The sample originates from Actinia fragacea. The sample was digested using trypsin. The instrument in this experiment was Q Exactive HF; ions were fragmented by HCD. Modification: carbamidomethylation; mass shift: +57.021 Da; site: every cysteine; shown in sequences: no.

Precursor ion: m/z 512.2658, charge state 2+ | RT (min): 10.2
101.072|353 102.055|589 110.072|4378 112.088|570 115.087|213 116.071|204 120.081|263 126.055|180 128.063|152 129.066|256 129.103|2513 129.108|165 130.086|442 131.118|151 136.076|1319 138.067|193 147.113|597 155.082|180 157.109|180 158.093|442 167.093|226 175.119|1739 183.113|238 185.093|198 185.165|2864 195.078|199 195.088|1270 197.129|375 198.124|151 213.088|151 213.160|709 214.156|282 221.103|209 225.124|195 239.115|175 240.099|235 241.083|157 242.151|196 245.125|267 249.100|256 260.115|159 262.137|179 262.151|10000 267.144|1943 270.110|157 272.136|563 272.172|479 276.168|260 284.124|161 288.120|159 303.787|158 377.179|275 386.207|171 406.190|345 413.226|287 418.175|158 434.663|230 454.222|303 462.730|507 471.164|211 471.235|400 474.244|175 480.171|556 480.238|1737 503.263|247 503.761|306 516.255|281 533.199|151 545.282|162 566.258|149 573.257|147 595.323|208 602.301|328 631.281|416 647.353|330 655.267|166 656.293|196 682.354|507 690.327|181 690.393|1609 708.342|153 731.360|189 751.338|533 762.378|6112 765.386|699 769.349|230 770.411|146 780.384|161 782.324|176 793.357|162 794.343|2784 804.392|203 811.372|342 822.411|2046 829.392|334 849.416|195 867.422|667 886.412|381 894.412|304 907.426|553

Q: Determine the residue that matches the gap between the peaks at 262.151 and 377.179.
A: The residue matching the gap of 115.028 is aspartate (D), residue mass 115.027.

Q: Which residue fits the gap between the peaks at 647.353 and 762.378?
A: The step is 115.025; aspartate (D) has residue mass 115.027 and matches it.

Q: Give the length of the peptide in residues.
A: 8 amino acid residues.

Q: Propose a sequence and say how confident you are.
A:
- VIYDRDSR: 0.99

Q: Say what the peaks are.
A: 175.12 is y1+; 262.15 is y2+; 377.18 is y3+; 267.14 is y4++; 811.37 is y6+; 406.19 is y6++; 462.73 is y7++; 213.16 is b2+; 647.35 is b5+; 762.38 is b6+; 849.42 is b7+; 157.11 is y1-H2O+; 158.09 is y1-NH3+; 245.13 is y2-NH3+; 516.26 is y4-NH3+; 631.28 is y5-NH3+; 793.36 is y6-H2O+; 794.34 is y6-NH3+; 907.43 is y7-NH3+; 454.22 is y7-NH3++; 185.17 is a2+; 503.26 is precursor-H2O++; 272.14 is internal DR; 112.09 is immonium R-NH3; 136.08 is immonium Y; 503.76 is precursor-H2O++ isotope

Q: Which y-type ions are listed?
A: y1, y2, y3, y4, y6 and y7.